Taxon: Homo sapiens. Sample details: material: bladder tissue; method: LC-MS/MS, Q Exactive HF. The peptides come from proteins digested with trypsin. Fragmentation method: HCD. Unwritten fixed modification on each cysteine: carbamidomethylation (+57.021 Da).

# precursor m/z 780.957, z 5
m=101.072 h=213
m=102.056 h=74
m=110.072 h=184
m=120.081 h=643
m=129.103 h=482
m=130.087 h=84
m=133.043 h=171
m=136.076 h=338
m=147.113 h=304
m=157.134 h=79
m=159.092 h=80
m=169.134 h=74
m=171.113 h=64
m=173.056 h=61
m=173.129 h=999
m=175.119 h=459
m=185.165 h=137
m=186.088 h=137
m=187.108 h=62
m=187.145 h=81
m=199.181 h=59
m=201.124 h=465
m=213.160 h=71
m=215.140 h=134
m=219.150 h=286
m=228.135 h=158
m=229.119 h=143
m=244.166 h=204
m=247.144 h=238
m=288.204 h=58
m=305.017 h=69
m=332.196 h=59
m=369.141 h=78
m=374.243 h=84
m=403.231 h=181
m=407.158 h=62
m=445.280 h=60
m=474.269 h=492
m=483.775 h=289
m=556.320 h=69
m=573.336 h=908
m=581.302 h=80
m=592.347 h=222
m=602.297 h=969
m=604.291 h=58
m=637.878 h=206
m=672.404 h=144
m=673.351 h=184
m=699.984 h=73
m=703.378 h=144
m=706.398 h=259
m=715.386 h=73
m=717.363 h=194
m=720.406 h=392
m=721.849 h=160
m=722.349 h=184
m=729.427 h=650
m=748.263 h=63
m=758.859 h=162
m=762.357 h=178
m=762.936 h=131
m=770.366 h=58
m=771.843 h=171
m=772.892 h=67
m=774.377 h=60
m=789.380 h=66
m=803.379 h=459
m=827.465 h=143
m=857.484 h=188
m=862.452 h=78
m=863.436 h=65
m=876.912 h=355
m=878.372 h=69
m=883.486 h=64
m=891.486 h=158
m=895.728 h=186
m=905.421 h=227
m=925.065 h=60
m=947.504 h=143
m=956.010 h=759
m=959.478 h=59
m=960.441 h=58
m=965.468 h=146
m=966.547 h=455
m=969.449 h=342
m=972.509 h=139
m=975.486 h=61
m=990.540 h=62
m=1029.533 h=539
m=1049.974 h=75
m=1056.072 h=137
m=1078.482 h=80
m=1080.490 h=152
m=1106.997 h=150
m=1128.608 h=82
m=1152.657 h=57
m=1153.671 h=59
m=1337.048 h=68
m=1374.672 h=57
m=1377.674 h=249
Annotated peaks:
  573.336 y5+
  729.427 y7+
  120.081 immonium F
  1029.533 y11+
  474.269 y4+
  803.379 b14++
  175.119 y1+
  876.912 b15++
  969.449 b17++
  136.076 immonium Y
  905.421 b16++
  101.072 immonium Q
  857.484 y9+
  722.349 b13++ isotope
  110.072 immonium H
  403.231 y3+
  133.043 immonium C(cam)
  721.849 b13++
  228.135 AGV internal
  672.404 y6+
  972.509 y10+
  186.088 GAG internal
  1128.608 y12+
  102.056 immonium E
  699.984 b18+++
  1337.048 b24++
  975.486 b8+
  960.441 b17-H2O++
Sequence: KLVHDMNHPPSGEYFGQCGGCGEDVVGDGAGVVALDR isolated at M+1 (prob. 90%)
PTMs: only the fixed ones; Molecular formula: C164H251N49O56S3; Calculated monoisotopic mass: 3898.7461 Da; Protein match: Thyroid receptor-interacting protein 6 (TRIP6, Q15654); Organism: Homo sapiens; Neutral mass: 3899.749 Da (M+1 peak); Order taken from the database: K1-H8, P9-E13, G19-D24, G29-A30, L35-D36